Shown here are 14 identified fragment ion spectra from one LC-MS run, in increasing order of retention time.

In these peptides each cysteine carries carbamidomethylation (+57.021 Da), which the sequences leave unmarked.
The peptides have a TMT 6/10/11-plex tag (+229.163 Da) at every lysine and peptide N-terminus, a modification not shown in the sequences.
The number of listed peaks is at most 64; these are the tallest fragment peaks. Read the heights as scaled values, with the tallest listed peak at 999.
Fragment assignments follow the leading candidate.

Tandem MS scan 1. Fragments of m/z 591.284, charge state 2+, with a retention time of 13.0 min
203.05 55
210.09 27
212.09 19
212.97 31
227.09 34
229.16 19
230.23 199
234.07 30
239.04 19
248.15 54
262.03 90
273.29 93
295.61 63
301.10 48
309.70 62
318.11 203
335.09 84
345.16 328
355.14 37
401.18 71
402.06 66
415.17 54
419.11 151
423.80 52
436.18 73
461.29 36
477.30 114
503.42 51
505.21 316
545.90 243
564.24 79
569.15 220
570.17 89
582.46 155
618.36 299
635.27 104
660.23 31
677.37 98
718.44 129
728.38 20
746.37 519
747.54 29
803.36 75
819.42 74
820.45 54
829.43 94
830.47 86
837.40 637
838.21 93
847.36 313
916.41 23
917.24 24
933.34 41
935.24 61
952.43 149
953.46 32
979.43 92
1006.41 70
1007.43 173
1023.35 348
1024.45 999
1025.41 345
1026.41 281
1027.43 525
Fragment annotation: 318.11 y2-NH3, 335.09 y2, 345.16 b1, 419.11 y6 2+ or y3-NH3, 436.18 y3, 477.30 a2, 505.21 b2, 564.24 y4, 582.46 precursor-H2O 2+, 618.36 b3, 660.23 y5-NH3, 677.37 y5, 728.38 b4-H2O, 746.37 b4, 747.54 b4 M+1, 829.43 b5-H2O, 837.40 y6, 838.21 y6 M+1, 847.36 b5, 979.43 a6, 1007.43 b6
Putative peptide: DCLQTCR
Probability correct: 0.99
From protein: Protein AMBP (Ambp, Q07456)

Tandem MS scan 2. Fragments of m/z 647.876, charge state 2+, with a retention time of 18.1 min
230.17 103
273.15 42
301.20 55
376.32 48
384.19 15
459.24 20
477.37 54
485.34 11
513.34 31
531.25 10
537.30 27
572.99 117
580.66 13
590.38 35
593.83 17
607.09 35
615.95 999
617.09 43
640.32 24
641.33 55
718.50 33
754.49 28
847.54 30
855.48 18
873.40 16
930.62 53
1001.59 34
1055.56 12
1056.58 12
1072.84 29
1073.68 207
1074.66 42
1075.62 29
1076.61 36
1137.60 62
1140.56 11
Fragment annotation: 273.15 a1, 301.20 b1, 376.32 y1, 477.37 y2, 590.38 y3, 718.50 y4, 847.54 y5
Putative peptide: AM[Oxidation]EQLTK
Probability correct: 0.90
From protein: 1-phosphatidylinositol 4,5-bisphosphate phosphodiesterase beta-3 (Plcb3, P51432)

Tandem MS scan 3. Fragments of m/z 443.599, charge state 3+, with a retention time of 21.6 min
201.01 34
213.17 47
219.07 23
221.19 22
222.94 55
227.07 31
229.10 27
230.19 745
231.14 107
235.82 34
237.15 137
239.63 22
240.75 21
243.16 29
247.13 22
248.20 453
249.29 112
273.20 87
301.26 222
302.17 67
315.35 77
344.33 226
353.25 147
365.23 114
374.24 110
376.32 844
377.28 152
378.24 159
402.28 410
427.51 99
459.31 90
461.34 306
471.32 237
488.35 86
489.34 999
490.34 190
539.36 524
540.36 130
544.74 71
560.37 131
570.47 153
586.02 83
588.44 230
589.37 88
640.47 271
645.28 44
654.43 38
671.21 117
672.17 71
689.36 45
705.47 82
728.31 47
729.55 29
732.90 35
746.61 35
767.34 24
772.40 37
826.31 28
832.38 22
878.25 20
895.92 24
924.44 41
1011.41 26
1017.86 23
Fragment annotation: 273.20 a1, 301.26 b1, 374.24 a2, 376.32 y1, 377.28 y1 M+1, 402.28 b2, 461.34 a3, 471.32 b3-H2O, 489.34 b3, 490.34 b3 M+1, 539.36 y2, 540.36 y2 M+1, 588.44 b4, 589.37 b4 M+1, 640.47 y3, 689.36 b5
Putative peptide: ATSVTTYK
Probability correct: 0.99
From protein: Microsomal triglyceride transfer protein large subunit (Mttp, O08601)

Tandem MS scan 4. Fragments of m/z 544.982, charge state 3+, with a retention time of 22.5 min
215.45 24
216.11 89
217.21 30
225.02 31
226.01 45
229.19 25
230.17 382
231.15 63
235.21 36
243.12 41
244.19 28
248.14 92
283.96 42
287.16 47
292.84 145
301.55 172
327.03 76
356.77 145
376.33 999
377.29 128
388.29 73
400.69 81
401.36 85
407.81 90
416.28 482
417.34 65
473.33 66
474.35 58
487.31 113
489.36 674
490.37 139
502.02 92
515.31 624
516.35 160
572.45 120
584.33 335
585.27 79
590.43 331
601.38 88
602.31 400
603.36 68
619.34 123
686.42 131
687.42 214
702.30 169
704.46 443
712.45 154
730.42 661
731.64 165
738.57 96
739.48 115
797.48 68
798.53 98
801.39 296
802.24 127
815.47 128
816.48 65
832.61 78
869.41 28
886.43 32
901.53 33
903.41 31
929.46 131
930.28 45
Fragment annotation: 287.16 b1, 356.77 b5-H2O 2+, 376.33 y1, 377.29 y1 M+1, 388.29 a2, 401.36 b6 2+, 407.81 y5-H2O 2+, 416.28 b2, 417.34 b2 M+1, 487.31 a3, 489.36 y2, 490.37 y2 M+1, 515.31 b3, 572.45 y3-H2O, 584.33 b4-H2O, 585.27 b4-H2O M+1, 590.43 y3, 602.31 b4, 603.36 b4 M+1, 686.42 y4-H2O, 687.42 y4-NH3, 704.46 y4, 730.42 b5, 801.39 b6, 802.24 b6 M+1, 815.47 y5-NH3, 816.48 y5-NH3 M+1, 832.61 y5, 903.41 y6, 929.46 b7, 930.28 b7 M+1
Putative peptide: GEVSQAQNTLK
Probability correct: 0.99
From protein: Early endosome antigen 1 (Eea1, Q8BL66)

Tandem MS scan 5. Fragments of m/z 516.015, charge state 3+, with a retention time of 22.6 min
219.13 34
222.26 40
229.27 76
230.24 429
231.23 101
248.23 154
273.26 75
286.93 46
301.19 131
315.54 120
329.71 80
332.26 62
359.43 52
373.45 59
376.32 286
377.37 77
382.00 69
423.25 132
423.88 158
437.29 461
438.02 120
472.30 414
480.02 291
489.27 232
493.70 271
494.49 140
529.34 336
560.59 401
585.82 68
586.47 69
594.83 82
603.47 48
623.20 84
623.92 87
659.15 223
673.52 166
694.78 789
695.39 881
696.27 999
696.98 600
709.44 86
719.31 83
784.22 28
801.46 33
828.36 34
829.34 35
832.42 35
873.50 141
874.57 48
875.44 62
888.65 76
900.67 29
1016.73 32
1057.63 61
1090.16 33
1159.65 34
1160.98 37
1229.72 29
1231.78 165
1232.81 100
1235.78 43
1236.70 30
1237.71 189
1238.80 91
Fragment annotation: 273.26 a1, 301.19 b1, 329.71 b2 2+, 373.45 b3 2+, 376.32 y1, 377.37 y1 M+1, 437.29 b4 2+, 472.30 y2-NH3, 489.27 y2, 493.70 b5 2+, 529.34 b6 2+, 560.59 y3, 585.82 b7 2+, 623.92 y7 2+, 673.52 y4, 801.46 y5, 873.50 b4, 874.57 b4 M+1, 888.65 y6, 1057.63 b6
Putative peptide: AKSQIALK
Probability correct: 0.99
From protein: Malate dehydrogenase, cytoplasmic (Mdh1, P14152)

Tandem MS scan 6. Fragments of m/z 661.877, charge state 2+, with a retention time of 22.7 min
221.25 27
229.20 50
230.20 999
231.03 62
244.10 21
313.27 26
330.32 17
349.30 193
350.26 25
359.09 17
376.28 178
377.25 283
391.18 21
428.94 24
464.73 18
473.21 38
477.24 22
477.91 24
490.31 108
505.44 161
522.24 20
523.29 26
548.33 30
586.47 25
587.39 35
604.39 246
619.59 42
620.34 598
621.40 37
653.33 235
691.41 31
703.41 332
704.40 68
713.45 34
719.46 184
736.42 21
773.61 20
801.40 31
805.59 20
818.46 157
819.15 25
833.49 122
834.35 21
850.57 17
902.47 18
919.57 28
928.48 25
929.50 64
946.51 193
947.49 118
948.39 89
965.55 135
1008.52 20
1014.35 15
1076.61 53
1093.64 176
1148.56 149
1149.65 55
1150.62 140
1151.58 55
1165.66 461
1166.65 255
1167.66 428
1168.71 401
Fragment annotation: 349.30 a1, 376.28 y1, 377.25 b1, 473.21 y2-NH3, 477.24 a2, 490.31 y2, 505.44 b2, 587.39 y3-NH3, 604.39 y3, 620.34 b3, 621.40 b3 M+1, 691.41 a4, 703.41 y4, 704.40 y4 M+1, 719.46 b4, 801.40 y5-NH3, 818.46 y5, 833.49 b5, 834.35 b5 M+1, 919.57 a6, 928.48 y6-H2O, 946.51 y6, 947.49 b6, 948.39 b6 M+1
Putative peptide: FQDVNNK
Probability correct: 0.99
From protein: Monocarboxylate transporter 10 (Slc16a10, Q3U9N9)

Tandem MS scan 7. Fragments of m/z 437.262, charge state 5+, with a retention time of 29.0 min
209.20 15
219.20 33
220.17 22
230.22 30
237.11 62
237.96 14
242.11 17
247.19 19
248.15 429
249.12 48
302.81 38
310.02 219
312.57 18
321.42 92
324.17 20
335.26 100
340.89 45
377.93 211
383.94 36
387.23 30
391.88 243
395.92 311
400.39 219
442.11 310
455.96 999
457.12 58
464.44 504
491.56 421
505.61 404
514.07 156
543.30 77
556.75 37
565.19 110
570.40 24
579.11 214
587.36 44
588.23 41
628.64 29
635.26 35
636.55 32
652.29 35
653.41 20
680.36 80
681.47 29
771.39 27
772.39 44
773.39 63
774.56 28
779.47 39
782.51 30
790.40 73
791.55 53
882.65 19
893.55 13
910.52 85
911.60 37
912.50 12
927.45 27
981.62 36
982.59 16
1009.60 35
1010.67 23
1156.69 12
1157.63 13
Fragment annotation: 395.92 y6 2+, 464.44 y7 2+, 514.07 y8 2+, 579.11 b9 2+, 628.64 b10 2+, 771.39 b5, 772.39 y6-H2O, 773.39 y6-NH3, 774.56 y6-NH3 M+1, 790.40 y6, 910.52 y7-NH3, 911.60 y7-NH3 M+1, 927.45 y7, 1009.60 y8-NH3, 1010.67 y8-NH3 M+1, 1156.69 b9
Putative peptide: ITTIIALSNVHM[Oxidation]GRVRR
Probability correct: 0.90

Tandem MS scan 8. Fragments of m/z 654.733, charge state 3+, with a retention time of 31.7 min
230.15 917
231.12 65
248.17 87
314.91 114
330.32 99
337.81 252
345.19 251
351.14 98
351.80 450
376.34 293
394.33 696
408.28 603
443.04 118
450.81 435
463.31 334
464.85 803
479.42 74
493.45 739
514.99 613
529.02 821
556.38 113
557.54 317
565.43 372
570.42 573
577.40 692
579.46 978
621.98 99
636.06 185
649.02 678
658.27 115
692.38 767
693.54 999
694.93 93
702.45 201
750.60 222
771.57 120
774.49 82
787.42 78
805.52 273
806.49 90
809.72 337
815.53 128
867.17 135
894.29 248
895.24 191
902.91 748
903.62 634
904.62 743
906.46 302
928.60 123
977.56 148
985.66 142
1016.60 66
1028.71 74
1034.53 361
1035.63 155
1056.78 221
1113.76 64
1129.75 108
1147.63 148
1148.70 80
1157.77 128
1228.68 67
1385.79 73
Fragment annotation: 345.19 b1, 351.80 b2 2+, 376.34 y1, 408.28 b3 2+, 463.31 y2, 464.85 b4 2+, 493.45 b5 2+, 529.02 b6 2+, 570.42 b7-H2O 2+, 577.40 y3, 579.46 b7 2+, 621.98 y10-H2O 2+, 636.06 b8 2+, 649.02 precursor-H2O 3+, 692.38 y4, 693.54 b9 2+, 702.45 b2, 750.60 b10 2+, 787.42 y5-H2O, 805.52 y5, 806.49 y5 M+1, 809.72 y11 2+, 815.53 b3, 906.46 y6, 928.60 b4, 977.56 y7, 985.66 b5, 1016.60 y8-H2O, 1028.71 a6, 1034.53 y8, 1035.63 y8 M+1, 1056.78 b6, 1147.63 y9, 1148.70 y9 M+1, 1157.77 b7, 1385.79 b9
Putative peptide: DKILGATIDNSK
Probability correct: 0.99
From protein: Keratin, type I cytoskeletal 19 (Krt19, P19001)

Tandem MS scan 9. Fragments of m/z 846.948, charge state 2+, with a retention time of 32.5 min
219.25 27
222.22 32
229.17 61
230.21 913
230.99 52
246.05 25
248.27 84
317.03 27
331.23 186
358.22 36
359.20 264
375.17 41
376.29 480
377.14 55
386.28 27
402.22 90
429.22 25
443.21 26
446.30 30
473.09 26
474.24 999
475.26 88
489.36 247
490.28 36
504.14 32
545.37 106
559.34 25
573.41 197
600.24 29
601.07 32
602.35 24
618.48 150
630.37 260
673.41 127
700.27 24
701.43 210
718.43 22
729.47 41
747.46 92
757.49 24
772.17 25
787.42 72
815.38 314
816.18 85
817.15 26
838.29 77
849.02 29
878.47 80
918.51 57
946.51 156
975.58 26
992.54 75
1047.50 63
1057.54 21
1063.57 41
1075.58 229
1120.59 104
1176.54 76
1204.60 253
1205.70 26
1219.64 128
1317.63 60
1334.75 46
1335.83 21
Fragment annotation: 331.23 a1, 358.22 y1-H2O, 359.20 b1, 376.29 y1, 377.14 y1 M+1, 446.30 a2, 474.24 b2, 475.26 b2 M+1, 489.36 y2, 490.28 y2 M+1, 545.37 a3, 573.41 b3, 602.35 a4, 618.48 y3, 630.37 b4, 673.41 a5, 701.43 b5, 729.47 y4-H2O, 747.46 y4, 787.42 a6, 815.38 b6, 816.18 b6 M+1, 878.47 y5, 918.51 a7, 946.51 b7, 975.58 y6-NH3, 992.54 y6, 1047.50 a8, 1057.54 b8-H2O, 1063.57 y7, 1075.58 b8, 1120.59 y8, 1176.54 a9, 1204.60 b9, 1205.70 b9 M+1, 1219.64 y9, 1334.75 y10, 1335.83 y10 M+1
Putative peptide: EDVGANMEEIK
Probability correct: 0.99
From protein: Cadherin-related family member 2 (Cdhr2, E9Q7P9)

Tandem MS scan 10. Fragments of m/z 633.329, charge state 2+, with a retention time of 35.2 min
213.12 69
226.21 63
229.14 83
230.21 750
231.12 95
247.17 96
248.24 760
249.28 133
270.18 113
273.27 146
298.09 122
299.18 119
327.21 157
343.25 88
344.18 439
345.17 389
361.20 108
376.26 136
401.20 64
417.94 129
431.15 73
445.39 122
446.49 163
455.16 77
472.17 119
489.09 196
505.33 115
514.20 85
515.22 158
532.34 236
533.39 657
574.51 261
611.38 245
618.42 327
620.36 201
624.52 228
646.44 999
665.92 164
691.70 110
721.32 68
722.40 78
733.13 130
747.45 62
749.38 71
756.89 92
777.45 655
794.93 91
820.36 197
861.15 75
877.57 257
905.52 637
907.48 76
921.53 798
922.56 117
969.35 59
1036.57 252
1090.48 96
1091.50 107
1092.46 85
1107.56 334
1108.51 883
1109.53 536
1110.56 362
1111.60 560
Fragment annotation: 343.25 y2-H2O, 344.18 y2-NH3, 361.20 y2, 505.33 a3, 533.39 b3, 620.36 y4, 624.52 precursor-H2O 2+, 646.44 b4, 749.38 a5, 777.45 b5, 820.36 y6, 877.57 a6, 905.52 b6, 921.53 y7, 922.56 y7 M+1, 1091.50 b7, 1092.46 b7 M+1
Putative peptide: DTSIMQWR
Probability correct: 0.99
From protein: Echinoderm microtubule-associated protein-like 1 (Eml1, Q05BC3)

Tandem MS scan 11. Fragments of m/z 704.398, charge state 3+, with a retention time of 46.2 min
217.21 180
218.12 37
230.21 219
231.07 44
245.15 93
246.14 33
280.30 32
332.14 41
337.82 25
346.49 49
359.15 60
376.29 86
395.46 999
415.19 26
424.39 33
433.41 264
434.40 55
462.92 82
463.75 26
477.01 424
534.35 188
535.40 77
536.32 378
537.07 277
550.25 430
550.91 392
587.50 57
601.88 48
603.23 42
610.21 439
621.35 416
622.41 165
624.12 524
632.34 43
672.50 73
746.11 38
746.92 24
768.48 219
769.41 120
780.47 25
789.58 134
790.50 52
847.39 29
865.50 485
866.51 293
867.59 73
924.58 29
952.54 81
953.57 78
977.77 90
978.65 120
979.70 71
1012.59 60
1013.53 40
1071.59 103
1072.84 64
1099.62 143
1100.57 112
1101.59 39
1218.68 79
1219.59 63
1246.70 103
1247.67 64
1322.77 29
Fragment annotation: 217.21 y2 2+, 337.82 b2 2+, 376.29 y1, 395.46 b3 2+, 424.39 y6-H2O 2+, 433.41 y6 2+ or y2, 477.01 b4 2+, 534.35 y3, 535.40 y3 M+1, 550.25 b5 2+, 587.50 b1, 621.35 y4, 622.41 y4 M+1, 624.12 b6 2+, 672.50 b7 2+, 746.11 b8 2+, 768.48 y5, 769.41 y5 M+1, 780.47 b9-H2O 2+, 789.58 b3 or b9 2+, 865.50 y6, 866.51 y6 M+1, 924.58 a4, 952.54 b4, 1012.59 y7, 1013.53 y7 M+1, 1071.59 a5, 1099.62 b5, 1100.57 b5 M+1, 1246.70 b6, 1247.67 b6 M+1, 1322.77 y9
Putative peptide: KSDYFFPFSTGK
Probability correct: 0.99

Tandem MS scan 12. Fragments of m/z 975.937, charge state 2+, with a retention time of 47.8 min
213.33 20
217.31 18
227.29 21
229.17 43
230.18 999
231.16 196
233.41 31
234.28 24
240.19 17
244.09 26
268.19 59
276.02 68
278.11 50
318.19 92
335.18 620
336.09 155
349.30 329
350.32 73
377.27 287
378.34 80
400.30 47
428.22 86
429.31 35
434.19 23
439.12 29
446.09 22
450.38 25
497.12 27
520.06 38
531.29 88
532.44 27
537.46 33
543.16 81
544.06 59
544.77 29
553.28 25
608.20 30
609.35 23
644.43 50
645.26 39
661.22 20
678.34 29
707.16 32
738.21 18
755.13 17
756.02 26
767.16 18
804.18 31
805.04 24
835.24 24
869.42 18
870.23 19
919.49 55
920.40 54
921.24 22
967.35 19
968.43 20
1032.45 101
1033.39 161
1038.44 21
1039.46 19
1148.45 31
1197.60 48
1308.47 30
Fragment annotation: 318.19 y2-NH3, 335.18 y2, 349.30 a1, 377.27 b1, 378.34 b1 M+1, 531.29 b3, 532.44 b3 M+1, 608.20 y5, 644.43 b4, 869.42 y7, 919.49 b6, 1032.45 y8
Putative peptide: FPGLCDYNFASDCR
Probability correct: 0.99
From protein: Mucin-2 (Muc2, Q80Z19)

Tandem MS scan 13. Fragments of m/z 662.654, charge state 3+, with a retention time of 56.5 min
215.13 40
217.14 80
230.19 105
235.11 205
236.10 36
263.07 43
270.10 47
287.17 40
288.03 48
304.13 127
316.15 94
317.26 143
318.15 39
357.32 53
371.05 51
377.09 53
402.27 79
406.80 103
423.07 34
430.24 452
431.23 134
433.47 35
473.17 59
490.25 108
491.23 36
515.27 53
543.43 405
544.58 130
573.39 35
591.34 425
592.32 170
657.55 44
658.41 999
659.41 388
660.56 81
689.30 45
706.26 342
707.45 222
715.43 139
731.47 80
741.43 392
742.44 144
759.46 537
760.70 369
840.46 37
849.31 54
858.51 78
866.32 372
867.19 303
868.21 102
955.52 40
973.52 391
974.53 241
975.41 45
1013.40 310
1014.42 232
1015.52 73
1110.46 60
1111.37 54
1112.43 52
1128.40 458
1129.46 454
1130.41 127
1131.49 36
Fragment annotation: 287.17 y2-NH3, 304.13 y2, 317.26 b1, 402.27 a2, 430.24 b2, 431.23 b2 M+1, 473.17 y3-NH3, 490.25 y3, 491.23 y3 M+1, 515.27 a3, 543.43 b3, 544.58 b3 M+1, 591.34 y4, 592.32 y4 M+1, 658.41 b4, 659.41 b4 M+1, 706.26 y5, 731.47 a5, 741.43 b5-H2O, 742.44 b5-H2O M+1, 759.46 b5, 840.46 b6-H2O, 849.31 y6-NH3, 858.51 b6, 866.32 y6, 955.52 b7-H2O, 973.52 b7, 974.53 b7 M+1, 1013.40 y7, 1014.42 y7 M+1, 1110.46 y8-H2O, 1128.40 y8
Putative peptide: SLLDTVDFCDTWER
Probability correct: 0.99
From protein: Aldo-keto reductase family 1 member C13 (Akr1c13, Q8VC28)

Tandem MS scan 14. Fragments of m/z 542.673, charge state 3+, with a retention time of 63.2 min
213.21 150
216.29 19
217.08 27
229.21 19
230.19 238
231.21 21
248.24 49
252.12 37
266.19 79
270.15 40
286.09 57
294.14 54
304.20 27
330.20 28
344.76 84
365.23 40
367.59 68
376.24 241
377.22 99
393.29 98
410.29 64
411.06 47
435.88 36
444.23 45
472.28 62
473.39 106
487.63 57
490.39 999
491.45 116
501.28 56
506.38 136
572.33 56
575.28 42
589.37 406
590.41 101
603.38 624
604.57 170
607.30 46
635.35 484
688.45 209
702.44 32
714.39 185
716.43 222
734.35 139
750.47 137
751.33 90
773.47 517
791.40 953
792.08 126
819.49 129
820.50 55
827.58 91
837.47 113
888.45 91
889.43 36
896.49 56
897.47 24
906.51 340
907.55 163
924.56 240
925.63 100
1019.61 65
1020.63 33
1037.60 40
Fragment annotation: 376.24 y1, 410.29 b5-H2O 2+, 490.39 y2 or b2, 572.33 y3-NH3, 589.37 y3, 590.41 y3 M+1, 603.38 b3, 604.57 b3 M+1, 702.44 y4, 750.47 b4, 819.49 b5-H2O, 820.50 b5-H2O M+1, 837.47 b5, 906.51 b6-H2O, 907.55 b6-H2O M+1, 924.56 b6, 925.63 b6 M+1, 1019.61 b7-H2O, 1020.63 b7-H2O M+1, 1037.60 b7
Putative peptide: FLLFSSLVNK
Probability correct: 0.99
From protein: BOS complex subunit NOMO1 (Nomo1, Q6GQT9)

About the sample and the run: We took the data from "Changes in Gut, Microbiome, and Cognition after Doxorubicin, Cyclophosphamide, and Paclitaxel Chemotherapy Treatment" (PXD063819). Species of origin: Mus musculus. The enzyme used for digestion was trypsin. Note that the instrument was Orbitrap Eclipse. Fragment m/z values are accurate only to about 0.5.